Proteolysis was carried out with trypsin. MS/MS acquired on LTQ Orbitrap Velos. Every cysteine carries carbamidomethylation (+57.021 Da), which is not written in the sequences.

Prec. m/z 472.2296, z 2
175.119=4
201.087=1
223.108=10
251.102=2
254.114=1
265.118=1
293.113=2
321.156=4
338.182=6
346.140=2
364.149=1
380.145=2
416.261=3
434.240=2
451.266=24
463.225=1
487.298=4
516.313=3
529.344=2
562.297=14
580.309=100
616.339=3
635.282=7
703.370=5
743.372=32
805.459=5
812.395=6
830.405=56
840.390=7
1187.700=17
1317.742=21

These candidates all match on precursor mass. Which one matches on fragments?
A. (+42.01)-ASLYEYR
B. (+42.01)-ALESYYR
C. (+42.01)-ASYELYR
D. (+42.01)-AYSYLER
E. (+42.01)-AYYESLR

The answer is C. b and y ions with a match: 5 for A, 3 for B, 8 for C, 4 for D and 2 for E.

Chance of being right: 0.99
Peak labels:
580.309 → y4
830.405 → y6
743.372 → y5
451.266 → y3
562.297 → y4-H2O
223.108 → internal SY-CO
338.182 → y2
812.395 → y6-H2O
321.156 → y2-NH3
175.119 → y1
380.145 → internal SYE
251.102 → internal SY
346.140 → b3-H2O
434.240 → y3-NH3
293.113 → internal YE
201.087 → b2
265.118 → internal YE-CO
463.225 → prec-H2O++
364.149 → b3